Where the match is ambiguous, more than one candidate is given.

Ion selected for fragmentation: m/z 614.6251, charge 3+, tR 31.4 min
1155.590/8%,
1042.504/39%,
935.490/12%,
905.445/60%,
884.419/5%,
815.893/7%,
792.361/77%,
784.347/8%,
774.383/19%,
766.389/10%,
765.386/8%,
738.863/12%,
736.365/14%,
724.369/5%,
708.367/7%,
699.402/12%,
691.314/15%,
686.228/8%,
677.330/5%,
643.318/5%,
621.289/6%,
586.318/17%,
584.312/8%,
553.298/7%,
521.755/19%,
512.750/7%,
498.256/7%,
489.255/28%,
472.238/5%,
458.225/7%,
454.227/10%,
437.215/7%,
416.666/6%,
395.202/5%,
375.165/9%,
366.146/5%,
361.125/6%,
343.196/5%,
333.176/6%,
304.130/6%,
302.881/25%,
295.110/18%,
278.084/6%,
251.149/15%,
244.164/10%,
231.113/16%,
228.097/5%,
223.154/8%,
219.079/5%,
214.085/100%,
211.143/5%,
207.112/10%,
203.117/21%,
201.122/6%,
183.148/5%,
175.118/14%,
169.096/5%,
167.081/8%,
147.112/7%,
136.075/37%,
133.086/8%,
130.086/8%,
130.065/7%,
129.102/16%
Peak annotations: 136.075 is immonium Y; 175.118 is y1; 223.154 is LH-CO internal; 251.149 is LH internal; 295.110 is b2; 366.146 is b3; 489.255 is y3; 512.750 is y8-H2O(2+); 521.755 is y8(2+); 643.318 is y10-NH3(2+); 691.314 is y5; 738.863 is y12(2+); 774.383 is y13(2+); 792.361 is y6; 905.445 is y7; 1042.504 is y8; 1155.590 is y9
Leading candidate: YMASSFLHLTSDQWR [80%] / FM[Oxidation]ASSFLHLTSDQWR [10%]
Different peptides fit this precursor.

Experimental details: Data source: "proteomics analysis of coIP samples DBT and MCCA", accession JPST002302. The sample comes from Mus musculus. Experimental condition: genotype: wild type; treatment: anti-MCCA antibody pull-down. The peptides result from digestion with trypsin. For these measurements the instrument was Q Exactive and fragmentation was done by HCD.